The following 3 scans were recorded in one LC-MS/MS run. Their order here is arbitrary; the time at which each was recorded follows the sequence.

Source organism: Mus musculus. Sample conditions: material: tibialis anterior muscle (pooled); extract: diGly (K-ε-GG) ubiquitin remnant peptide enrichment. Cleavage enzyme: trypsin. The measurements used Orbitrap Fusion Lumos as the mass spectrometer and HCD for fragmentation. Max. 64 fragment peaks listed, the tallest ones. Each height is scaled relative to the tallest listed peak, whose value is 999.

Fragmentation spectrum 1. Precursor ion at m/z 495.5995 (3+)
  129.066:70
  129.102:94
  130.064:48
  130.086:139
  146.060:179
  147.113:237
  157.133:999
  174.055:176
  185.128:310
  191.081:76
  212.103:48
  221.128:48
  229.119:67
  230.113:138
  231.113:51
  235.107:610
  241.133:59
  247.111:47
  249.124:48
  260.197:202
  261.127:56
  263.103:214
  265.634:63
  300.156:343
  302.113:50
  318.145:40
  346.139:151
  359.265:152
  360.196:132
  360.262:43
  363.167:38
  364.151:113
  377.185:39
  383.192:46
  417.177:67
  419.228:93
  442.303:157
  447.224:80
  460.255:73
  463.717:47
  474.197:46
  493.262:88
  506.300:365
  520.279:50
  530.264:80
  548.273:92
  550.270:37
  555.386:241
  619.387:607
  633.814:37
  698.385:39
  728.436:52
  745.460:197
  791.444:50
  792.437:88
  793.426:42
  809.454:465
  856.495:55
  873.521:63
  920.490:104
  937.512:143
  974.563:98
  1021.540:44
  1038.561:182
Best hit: ALDFTQW(kyn)LM(ox)VLK
Posterior probability: 90%
Peak identities:
  129.066:70 unknown
  129.102:94 y1-18
  130.064:48 unknown
  130.086:139 y1-17
  146.060:179 unknown
  147.113:237 y1
  157.133:999 a2
  174.055:176 unknown
  185.128:310 b2
  191.081:76 unknown
  212.103:48 internal-TQ-18
  221.128:48 internal-FT-28
  229.119:67 internal-LD
  230.113:138 internal-TQ
  231.113:51 internal-FT-18
  235.107:610 internal-DF-28
  241.133:59 unknown
  247.111:47 internal-M(ox)V
  249.124:48 internal-FT
  260.197:202 y2
  261.127:56 internal-LM(ox)
  263.103:214 internal-DF
  265.634:63 unknown
  300.156:343 b3
  302.113:50 unknown
  318.145:40 unknown
  346.139:151 internal-DFT-18
  359.265:152 y3
  360.196:132 internal-LM(ox)V
  360.262:43 unknown
  363.167:38 unknown
  364.151:113 internal-DFT
  377.185:39 internal-FTQ
  383.192:46 unknown
  417.177:67 unknown
  419.228:93 a4
  442.303:157 y4-64
  447.224:80 b4
  460.255:73 unknown
  463.717:47 unknown
  474.197:46 unknown
  493.262:88 unknown
  506.300:365 y4
  520.279:50 a5
  530.264:80 b5-18
  548.273:92 b5
  550.270:37 internal-W(kyn)LM(ox)V
  555.386:241 y5-64
  619.387:607 y5
  633.814:37 unknown
  698.385:39 unknown
  728.436:52 unknown
  745.460:197 y6-64
  791.444:50 unknown
  792.437:88 y6-17
  793.426:42 unknown
  809.454:465 y6
  856.495:55 unknown
  873.521:63 y7-64
  920.490:104 y7-17
  937.512:143 y7
  974.563:98 y8-64
  1021.540:44 y8-17
  1038.561:182 y8
RT (min): 79.4

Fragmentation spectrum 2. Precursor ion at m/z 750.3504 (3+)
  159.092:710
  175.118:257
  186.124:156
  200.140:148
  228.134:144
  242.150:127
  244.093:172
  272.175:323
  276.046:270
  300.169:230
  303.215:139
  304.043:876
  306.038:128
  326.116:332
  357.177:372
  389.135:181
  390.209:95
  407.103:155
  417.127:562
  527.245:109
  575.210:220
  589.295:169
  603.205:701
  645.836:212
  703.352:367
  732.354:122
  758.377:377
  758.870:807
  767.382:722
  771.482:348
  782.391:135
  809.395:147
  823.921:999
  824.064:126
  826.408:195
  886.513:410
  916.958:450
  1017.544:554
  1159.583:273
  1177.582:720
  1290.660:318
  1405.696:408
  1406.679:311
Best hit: C(pyrocam)C(cam)LWIQDLC(cam)MDLQNLKR
Posterior probability: 90%
Peak identities:
  159.092:710 imm(W)
  175.118:257 y1
  186.124:156 unknown
  200.140:148 y3-17^2+
  228.134:144 internal-NL
  242.150:127 internal-IQ
  244.093:172 internal-QD
  272.175:323 internal-LW-28
  276.046:270 a2
  300.169:230 internal-LW
  303.215:139 y2
  304.043:876 b2
  306.038:128 unknown
  326.116:332 unknown
  357.177:372 internal-IQD
  389.135:181 a3
  390.209:95 unknown
  407.103:155 internal-C(cam)MD
  417.127:562 b3
  527.245:109 unknown
  575.210:220 a4
  589.295:169 y9^2+
  603.205:701 b4
  645.836:212 y10^2+
  703.352:367 y11^2+
  732.354:122 unknown
  758.377:377 y12-18^2+
  758.870:807 y12-17^2+
  767.382:722 y12^2+
  771.482:348 y6
  782.391:135 unknown
  809.395:147 unknown
  823.921:999 y13^2+
  824.064:126 unknown
  826.408:195 unknown
  886.513:410 y7
  916.958:450 y14^2+
  1017.544:554 y8
  1159.583:273 y9-18
  1177.582:720 y9
  1290.660:318 y10
  1405.696:408 y11
  1406.679:311 unknown
RT (min): 84.4

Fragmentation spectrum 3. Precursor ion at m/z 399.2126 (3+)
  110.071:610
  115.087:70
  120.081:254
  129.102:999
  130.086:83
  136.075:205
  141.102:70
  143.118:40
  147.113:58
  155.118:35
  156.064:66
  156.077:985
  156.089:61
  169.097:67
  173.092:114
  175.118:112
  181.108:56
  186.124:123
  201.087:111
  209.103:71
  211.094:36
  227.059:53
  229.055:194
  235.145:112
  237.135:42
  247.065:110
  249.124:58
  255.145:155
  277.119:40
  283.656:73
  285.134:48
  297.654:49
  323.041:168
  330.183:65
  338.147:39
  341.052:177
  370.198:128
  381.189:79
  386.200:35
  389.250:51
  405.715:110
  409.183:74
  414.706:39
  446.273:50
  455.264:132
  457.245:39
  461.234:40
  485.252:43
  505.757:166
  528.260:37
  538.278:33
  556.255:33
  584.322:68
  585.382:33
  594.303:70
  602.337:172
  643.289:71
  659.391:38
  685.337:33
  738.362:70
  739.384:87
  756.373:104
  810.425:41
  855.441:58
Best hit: GKAEAHFSLVH
Posterior probability: 99%
Peak identities:
  110.071:610 imm(H)
  115.087:70 unknown
  120.081:254 b3-18^2+
  129.102:999 unknown
  130.086:83 unknown
  136.075:205 unknown
  141.102:70 unknown
  143.118:40 unknown
  147.113:58 unknown
  155.118:35 unknown
  156.064:66 unknown
  156.077:985 y1
  156.089:61 unknown
  169.097:67 b2-17
  173.092:114 internal-AE-28
  175.118:112 unknown
  181.108:56 internal-AH-28
  186.124:123 b2
  201.087:111 internal-AE
  209.103:71 internal-AH
  211.094:36 unknown
  227.059:53 unknown
  229.055:194 unknown
  235.145:112 unknown
  237.135:42 y2-18
  247.065:110 unknown
  249.124:58 unknown
  255.145:155 y2
  277.119:40 unknown
  283.656:73 unknown
  285.134:48 internal-HF
  297.654:49 b6^2+
  323.041:168 unknown
  330.183:65 unknown
  338.147:39 internal-EAH
  341.052:177 unknown
  370.198:128 y6^2+
  381.189:79 unknown
  386.200:35 b4
  389.250:51 unknown
  405.715:110 y7^2+
  409.183:74 internal-AEAH
  414.706:39 b8^2+
  446.273:50 unknown
  455.264:132 y4
  457.245:39 b5
  461.234:40 y8-18^2+
  485.252:43 internal-HFSL
  505.757:166 y9^2+
  528.260:37 unknown
  538.278:33 unknown
  556.255:33 unknown
  584.322:68 y5-18
  585.382:33 unknown
  594.303:70 b6
  602.337:172 y5
  643.289:71 unknown
  659.391:38 unknown
  685.337:33 unknown
  738.362:70 unknown
  739.384:87 y6
  756.373:104 unknown
  810.425:41 y7
  855.441:58 unknown
RT (min): 32.8